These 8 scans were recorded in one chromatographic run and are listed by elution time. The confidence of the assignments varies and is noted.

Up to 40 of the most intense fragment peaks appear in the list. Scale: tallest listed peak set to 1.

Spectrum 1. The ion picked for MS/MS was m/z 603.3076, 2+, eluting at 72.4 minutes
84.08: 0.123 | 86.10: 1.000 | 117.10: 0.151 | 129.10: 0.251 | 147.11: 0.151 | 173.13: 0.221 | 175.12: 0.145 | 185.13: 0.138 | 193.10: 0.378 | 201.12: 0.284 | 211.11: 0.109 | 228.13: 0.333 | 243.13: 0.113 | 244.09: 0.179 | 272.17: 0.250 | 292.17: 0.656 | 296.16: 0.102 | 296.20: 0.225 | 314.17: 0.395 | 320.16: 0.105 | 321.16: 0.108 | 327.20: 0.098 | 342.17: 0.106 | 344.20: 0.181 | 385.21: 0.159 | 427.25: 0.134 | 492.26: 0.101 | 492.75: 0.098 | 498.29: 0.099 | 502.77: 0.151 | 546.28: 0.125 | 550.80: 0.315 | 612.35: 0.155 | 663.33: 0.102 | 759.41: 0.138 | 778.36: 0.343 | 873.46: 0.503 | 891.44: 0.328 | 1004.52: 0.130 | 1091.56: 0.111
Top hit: none found
Measured neutral mass: 1204.601 Da

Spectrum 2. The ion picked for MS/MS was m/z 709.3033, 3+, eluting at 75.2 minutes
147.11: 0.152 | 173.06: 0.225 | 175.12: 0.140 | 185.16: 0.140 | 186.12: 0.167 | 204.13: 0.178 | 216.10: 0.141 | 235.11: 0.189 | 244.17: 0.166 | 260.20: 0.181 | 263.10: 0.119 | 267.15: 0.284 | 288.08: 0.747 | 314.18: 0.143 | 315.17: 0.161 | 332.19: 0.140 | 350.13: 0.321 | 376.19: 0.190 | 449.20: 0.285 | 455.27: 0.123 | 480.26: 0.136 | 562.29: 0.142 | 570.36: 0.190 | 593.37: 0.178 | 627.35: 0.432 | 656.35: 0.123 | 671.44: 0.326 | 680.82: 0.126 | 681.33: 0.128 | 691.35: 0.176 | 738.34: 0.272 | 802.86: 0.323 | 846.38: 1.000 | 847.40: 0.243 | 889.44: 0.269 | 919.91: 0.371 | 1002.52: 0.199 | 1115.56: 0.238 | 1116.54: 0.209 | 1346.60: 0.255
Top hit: DGDFSEDQSRDEQDAVQK[Carbamidomethyl]
P(correct): 40%
Measured neutral mass: 2124.888 Da
Fragment matches:
204.13: y1
332.19: y2
680.82: y11^2
738.34: y12^2
802.86: y13^2
846.38: y14^2
919.91: y15^2
173.06: b2
288.08: b3
186.12: y1-H2O
314.18: y2-H2O
315.17: y2-NH3
350.13: DFS internal
681.33: y11^2 13C

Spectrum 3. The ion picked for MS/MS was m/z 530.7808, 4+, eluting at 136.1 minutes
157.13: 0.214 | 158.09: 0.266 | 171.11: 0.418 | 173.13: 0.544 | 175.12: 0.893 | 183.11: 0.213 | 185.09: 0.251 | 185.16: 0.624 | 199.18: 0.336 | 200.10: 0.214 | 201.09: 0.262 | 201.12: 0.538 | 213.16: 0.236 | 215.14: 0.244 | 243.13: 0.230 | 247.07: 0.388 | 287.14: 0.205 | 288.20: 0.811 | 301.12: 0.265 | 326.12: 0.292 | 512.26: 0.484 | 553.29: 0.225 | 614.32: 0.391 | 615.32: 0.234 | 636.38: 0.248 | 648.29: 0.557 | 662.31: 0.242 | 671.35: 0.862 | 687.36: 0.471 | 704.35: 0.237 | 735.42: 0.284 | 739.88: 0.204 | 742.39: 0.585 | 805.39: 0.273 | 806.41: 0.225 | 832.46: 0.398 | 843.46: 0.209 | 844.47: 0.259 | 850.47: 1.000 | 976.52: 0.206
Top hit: AVVVHGAGGLDEASLAGPNDLR selected as M+2
P(correct): 90%
Modifications: none | Matched intensity: 31% | Bonds covered: 8 of 21 | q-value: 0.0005 | Measured neutral mass: 2119.094 Da (M+2 peak)
Fragment matches:
175.12: y1
288.20: y2
614.32: y5
671.35: y6
742.39: y7
171.11: b2
976.52: b11
553.29: b12^2
158.09: y1-NH3

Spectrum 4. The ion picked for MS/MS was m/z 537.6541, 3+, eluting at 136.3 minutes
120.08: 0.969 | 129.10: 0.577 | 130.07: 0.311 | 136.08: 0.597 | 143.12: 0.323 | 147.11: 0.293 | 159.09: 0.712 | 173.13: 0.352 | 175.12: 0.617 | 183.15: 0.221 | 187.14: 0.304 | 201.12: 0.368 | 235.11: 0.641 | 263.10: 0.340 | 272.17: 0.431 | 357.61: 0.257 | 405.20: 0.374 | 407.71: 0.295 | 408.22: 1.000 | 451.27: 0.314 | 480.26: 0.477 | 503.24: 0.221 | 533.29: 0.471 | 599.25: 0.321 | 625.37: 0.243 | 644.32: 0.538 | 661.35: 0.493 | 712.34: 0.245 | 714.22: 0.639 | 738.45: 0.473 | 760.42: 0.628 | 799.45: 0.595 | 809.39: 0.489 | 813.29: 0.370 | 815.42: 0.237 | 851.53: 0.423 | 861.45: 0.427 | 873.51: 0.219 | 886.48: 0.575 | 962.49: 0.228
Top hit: AKGPVATLLVQN[Deamidated]GTLK
P(correct): 80%
Measured neutral mass: 1609.940 Da
Fragment matches:
147.11: y1
533.29: y5
661.35: y6
760.42: y7
873.51: y8
625.37: b7
738.45: b8
851.53: b9
129.10: y1-H2O
201.12: y4-NH3^2
644.32: y6-NH3
120.08: b3-H2O^2

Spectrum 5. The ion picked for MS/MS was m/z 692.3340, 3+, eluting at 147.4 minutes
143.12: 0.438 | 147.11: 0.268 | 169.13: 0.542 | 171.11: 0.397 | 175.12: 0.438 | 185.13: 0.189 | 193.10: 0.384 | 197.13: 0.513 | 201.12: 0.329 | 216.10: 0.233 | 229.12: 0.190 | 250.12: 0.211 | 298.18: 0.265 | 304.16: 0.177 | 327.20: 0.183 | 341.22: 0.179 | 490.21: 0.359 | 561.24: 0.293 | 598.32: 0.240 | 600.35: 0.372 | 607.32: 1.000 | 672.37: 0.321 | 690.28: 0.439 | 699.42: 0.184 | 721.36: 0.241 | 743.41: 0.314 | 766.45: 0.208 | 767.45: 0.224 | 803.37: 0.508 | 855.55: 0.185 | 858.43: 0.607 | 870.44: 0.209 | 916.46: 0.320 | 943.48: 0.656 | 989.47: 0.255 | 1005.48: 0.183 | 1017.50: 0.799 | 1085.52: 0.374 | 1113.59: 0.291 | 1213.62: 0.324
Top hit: NEIRDIESGAMDASNNPLK selected as M+1
P(correct): 90%
Modifications: none | Matched intensity: 19% | Bonds covered: 6 of 18 | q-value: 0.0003 | Measured neutral mass: 2073.980 Da (M+1 peak)
Fragment matches:
147.11: y1
672.37: y6
743.41: y7
858.43: y8
989.47: y9
870.44: b7
1085.52: b10
216.10: a2

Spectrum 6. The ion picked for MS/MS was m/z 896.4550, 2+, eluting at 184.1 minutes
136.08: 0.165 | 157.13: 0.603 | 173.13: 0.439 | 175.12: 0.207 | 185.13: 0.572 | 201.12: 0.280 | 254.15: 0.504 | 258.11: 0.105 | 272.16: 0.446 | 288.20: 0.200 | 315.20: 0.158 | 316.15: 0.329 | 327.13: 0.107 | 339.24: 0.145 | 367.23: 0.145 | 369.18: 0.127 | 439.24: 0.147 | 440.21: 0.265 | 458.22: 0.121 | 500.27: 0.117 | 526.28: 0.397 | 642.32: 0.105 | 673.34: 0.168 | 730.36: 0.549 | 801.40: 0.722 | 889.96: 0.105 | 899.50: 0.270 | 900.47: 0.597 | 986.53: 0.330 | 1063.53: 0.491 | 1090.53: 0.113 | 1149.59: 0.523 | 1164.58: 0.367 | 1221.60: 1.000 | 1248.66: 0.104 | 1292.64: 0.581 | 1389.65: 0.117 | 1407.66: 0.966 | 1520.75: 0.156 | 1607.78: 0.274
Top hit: WLENVYSPNLATDLR selected as M+1
P(correct): 85%
Modifications: none | Matched intensity: 16% | Bonds covered: 6 of 14 | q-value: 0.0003 | Measured neutral mass: 1790.895 Da (M+1 peak)
Fragment matches:
175.12: y1
288.20: y2
899.50: y8
986.53: y9
1149.59: y10
1248.66: y11
642.32: b5
673.34: y12-NH3^2
136.08: Y immonium

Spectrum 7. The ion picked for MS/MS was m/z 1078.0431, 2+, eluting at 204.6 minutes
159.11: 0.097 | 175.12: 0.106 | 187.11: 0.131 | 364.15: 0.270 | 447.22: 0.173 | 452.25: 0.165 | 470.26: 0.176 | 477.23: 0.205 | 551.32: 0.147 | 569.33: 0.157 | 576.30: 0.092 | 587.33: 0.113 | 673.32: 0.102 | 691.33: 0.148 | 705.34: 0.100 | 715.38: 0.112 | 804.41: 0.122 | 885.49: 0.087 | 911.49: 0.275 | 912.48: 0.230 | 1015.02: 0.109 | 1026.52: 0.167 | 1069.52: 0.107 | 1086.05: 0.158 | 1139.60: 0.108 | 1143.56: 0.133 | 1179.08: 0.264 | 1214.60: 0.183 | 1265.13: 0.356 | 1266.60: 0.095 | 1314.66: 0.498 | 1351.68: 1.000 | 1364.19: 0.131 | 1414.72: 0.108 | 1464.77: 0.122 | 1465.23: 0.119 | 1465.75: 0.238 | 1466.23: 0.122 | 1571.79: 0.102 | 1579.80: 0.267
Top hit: AEYLVDLPDIN[Deamidated]PSPVDLQR
P(correct): 65%
Competing matches: AEYLVDLPDINPSPVDLQ[Deamidated]R (20%)
Localization is not certain.
Measured neutral mass: 2154.072 Da
Fragment matches for the leading candidate:
175.12: y1
911.49: y8
1026.52: y9
1139.60: y10
1351.68: y12
1464.77: y13
1579.80: y14
364.15: b3
477.23: b4
576.30: b5
691.33: b6
804.41: b7
673.32: b6-H2O

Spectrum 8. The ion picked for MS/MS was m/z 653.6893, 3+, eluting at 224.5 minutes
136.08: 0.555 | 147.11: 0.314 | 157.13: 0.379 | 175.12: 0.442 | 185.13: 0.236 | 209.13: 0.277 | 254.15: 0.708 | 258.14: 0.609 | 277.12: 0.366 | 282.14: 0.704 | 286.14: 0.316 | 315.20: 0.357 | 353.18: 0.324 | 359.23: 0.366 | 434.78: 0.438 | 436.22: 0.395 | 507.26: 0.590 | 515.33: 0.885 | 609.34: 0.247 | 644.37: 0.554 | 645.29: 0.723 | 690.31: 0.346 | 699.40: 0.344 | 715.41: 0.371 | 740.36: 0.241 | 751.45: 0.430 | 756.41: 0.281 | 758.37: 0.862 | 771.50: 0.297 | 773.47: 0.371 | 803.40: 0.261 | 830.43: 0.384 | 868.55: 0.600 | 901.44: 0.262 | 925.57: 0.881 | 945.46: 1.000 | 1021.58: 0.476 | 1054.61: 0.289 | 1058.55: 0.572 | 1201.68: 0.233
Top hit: PTAPDYIFEGPGELLLVK
P(correct): 90%
Modifications: none | Matched intensity: 30% | Bonds covered: 7 of 17 | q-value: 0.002 | Measured neutral mass: 1958.046 Da
Fragment matches:
147.11: y1
771.50: y7
868.55: y8
434.78: y8^2
925.57: y9
1054.61: y10
1201.68: y11
645.29: b6
758.37: b7
740.36: b7-H2O
136.08: Y immonium

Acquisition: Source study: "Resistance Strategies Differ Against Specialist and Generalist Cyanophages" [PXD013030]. Sample details: organism: Synechococcus; treatment: uninfected. Digestion was done with trypsin. Data were collected with HCD fragmentation on Q Exactive.